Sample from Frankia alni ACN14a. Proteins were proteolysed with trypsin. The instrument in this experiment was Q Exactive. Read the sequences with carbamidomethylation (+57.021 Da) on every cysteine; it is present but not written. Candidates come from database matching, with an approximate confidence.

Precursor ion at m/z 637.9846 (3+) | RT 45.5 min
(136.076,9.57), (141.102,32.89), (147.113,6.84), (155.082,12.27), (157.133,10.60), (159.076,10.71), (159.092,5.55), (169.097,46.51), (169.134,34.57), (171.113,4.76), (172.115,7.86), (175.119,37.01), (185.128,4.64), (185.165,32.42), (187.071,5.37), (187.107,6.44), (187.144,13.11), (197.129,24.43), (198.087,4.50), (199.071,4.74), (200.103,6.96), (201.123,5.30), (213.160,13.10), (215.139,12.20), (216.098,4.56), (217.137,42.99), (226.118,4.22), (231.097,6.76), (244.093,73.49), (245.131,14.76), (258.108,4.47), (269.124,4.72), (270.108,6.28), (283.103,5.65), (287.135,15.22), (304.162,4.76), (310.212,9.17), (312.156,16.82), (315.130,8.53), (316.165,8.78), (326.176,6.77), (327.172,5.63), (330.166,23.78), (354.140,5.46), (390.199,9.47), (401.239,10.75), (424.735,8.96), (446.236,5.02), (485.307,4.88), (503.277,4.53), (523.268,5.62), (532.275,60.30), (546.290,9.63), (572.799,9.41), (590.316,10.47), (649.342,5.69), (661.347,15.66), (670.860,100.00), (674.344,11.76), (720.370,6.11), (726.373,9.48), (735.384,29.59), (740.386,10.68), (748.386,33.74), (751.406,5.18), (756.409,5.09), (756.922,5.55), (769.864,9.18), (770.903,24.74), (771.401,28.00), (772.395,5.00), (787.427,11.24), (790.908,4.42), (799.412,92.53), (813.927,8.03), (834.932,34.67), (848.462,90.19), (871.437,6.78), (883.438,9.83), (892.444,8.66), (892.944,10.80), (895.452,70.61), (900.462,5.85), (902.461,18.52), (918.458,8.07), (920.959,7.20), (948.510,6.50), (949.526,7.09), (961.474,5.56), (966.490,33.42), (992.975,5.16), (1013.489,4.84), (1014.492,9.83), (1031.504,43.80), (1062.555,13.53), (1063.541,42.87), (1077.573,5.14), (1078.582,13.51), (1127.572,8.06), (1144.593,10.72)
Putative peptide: AGDAGAEPVLMYATAYRR, 99%
Mods: none
Elemental formula: C83H130N24O26S
Calculated monoisotopic mass: 1910.9309 Da
Precursor mass error: +0.6 ppm
Protein's organism: Frankia alni
Observed mass: 1910.932 Da
Residues whose order the peaks leave open: P8-V9, Y12-R17
Fragment assignments:
mz,ion
136.076,immonium Y
175.119,y1
200.103,internal-AGA
216.098,a3
244.093,b3
258.108,internal-GAE
287.135,a4
310.212,internal-PVL
315.130,b4
354.140,b5-H2O
572.799,y9^2
649.342,y5-NH3
670.860,y11^2
726.373,y12-H2O^2
735.384,y12^2
770.903,y13^2
771.401,y13^2 M+1
799.412,y14^2
834.932,y15^2
883.438,y7-NH3
892.444,y16^2
892.944,y16^2 M+1
900.462,y7
920.959,y17^2
1013.489,y8-H2O
1014.492,y8-NH3
1031.504,y8
1127.572,y9-NH3
1144.593,y9